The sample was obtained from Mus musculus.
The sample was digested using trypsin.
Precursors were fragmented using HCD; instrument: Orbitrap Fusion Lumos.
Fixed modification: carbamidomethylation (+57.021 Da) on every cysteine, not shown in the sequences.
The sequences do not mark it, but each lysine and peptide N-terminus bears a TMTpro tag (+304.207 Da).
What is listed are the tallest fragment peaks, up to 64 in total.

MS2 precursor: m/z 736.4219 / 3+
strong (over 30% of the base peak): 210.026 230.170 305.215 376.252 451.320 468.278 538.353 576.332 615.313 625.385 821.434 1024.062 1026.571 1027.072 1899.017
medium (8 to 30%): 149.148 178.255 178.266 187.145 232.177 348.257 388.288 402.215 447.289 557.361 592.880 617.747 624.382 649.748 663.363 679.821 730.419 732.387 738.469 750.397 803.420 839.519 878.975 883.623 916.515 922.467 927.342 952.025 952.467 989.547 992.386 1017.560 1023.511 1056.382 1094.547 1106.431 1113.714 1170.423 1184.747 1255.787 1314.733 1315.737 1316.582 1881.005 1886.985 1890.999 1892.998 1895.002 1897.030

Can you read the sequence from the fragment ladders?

Charge 3+ and m/z 736.4219 put the neutral mass of the precursor at 2206.244 Da.

Take water plus a proton (19.018) as the start and read the y series from the C-terminus:
y1 451.320: +432.302 = K(+304.21)
y2 883.623: +432.303 = K(+304.21)
y4 1113.714: +230.091 = a gap consistent with E + T, or M + V
y5 1184.747: +71.033 = A
y6 1255.787: +71.040 = A
Last y ion to MH+: 951.46 = a stretch of undetermined residues

Starting from a proton (1.007), the b series reads from the N-terminus:
b1 376.252: +375.245 = A with the terminal +304.21
b2 447.289: +71.037 = A
b3 576.332: +129.043 = E
b4 663.363: +87.031 = S
b5 750.397: +87.034 = S
b6 821.434: +71.037 = A
b7 952.467: +131.033 = M
b8 1023.511: +71.044 = A
b9 1094.547: +71.036 = A

These singly charged ions give only part of the sequence: AAESSAMAA<gap 230.091>KK.

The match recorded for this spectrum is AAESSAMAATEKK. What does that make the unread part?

- TE: calculated 230.090, observed 230.091
Whole peptide: calculated 2206.245 Da, measured 2206.244.

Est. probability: 0.99
Assigned peaks: intact tag at 305.22; a1 at 348.26; b1 at 376.25; b2 at 447.29; y1 at 451.32; y4^2 at 557.36; b3 at 576.33; y5^2 at 592.88; b4 at 663.36; p-H2O^3 at 730.42; b5-H2O at 732.39; b5 at 750.40; b6-H2O at 803.42; b6 at 821.43; b12^2 at 878.98; y2 at 883.62; y12^2 at 916.52; b7 at 952.47; b8 at 1023.51; b9 at 1094.55; y4 at 1113.71; y5 at 1184.75; y6 at 1255.79